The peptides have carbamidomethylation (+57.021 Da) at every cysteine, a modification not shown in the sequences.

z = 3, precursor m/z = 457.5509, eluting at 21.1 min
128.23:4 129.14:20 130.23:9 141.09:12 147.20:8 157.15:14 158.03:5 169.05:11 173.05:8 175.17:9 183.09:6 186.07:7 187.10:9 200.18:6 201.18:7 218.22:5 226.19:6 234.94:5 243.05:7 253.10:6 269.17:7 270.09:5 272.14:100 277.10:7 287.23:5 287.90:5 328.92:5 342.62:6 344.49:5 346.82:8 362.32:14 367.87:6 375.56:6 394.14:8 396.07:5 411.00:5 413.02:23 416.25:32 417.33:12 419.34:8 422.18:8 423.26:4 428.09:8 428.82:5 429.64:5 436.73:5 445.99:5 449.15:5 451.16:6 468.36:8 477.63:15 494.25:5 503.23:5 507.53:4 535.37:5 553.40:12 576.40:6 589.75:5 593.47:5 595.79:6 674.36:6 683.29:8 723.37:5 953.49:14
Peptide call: ANTMDDGLHPTAK (high, 99%)
Modifications: none | Chemical formula: C56H91N17O21S | Calculated monoisotopic mass: 1369.6296 Da | Mass error: +0.9 ppm | Intensity explained: 32% | Bond coverage: 8 of 12 | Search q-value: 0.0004 | Precursor neutral mass: 1369.631 Da
Interpreted peaks: y4 at 416.25, y1-18 at 129.14, y9^2 at 477.63, y7^2 or y10^3 at 362.32, y9 at 953.49, y4 iso1 at 417.33, y5 at 553.40, b2-17 at 169.05, y1 at 147.20, b2 at 186.07, y2-17 at 201.18, b3-18 at 269.17, y2-18 at 200.18, y2 at 218.22, y7 at 723.37, y5-18 at 535.37, y11^2 at 593.47, b3 at 287.23

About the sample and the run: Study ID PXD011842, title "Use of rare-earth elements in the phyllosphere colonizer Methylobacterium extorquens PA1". Sample species: Methylorubrum extorquens PA1. Experimental condition: strain: PA1; material: bacterial cells. The enzyme used for digestion was trypsin. For these measurements the instrument was Orbitrap Fusion and fragmentation was done by HCD. MS2 resolution: low (0.5 m/z tolerance).